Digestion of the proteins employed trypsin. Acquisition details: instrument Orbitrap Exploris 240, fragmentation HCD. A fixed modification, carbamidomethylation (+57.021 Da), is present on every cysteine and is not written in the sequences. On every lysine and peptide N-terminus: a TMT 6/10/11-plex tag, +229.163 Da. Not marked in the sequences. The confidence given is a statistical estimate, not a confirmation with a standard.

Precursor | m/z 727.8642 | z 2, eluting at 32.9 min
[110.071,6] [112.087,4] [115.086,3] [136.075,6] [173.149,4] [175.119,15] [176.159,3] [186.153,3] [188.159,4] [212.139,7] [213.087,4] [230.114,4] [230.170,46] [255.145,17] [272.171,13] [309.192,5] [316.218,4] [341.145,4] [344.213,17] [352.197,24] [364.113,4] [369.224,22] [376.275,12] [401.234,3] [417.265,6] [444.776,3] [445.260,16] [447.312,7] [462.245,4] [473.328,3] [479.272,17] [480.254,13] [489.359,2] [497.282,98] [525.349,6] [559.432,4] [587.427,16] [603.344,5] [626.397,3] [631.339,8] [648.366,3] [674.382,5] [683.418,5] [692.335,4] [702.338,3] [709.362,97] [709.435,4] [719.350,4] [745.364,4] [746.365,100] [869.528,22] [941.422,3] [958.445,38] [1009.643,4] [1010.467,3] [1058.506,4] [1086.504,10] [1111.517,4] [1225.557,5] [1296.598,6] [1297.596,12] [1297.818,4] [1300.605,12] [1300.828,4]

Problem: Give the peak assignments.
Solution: [(175.12, "y(1)"), (272.17, "y(2)"), (369.22, "y(3)"), (497.28, "y(4)"), (709.36, "y(6)"), (1010.47, "y(8)"), (1111.52, "y(9)"), (344.21, "b(1)"), (445.26, "b(2)"), (631.34, "b(3)"), (746.37, "b(4)"), (958.45, "b(6)"), (1086.50, "b(7)"), (255.15, "y(2)-NH3"), (352.20, "y(3)-NH3"), (479.27, "y(4)-H2O"), (480.25, "y(4)-NH3"), (692.34, "y(6)-NH3"), (941.42, "b(6)-NH3"), (316.22, "a(1)"), (417.27, "a(2)"), (603.34, "a(3)"), (1058.51, "a(7)"), (719.35, "precursor-NH3++"), (213.09, "DP internal"), (341.15, "PDQ internal"), (112.09, "imm(R-NH3)"), (230.17, "intact tag")]

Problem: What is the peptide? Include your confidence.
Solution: NTWDPDQPPR (confidence 99%)

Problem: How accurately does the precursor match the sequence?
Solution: The error is -1.0 ppm, given a calculated m/z of 727.8649.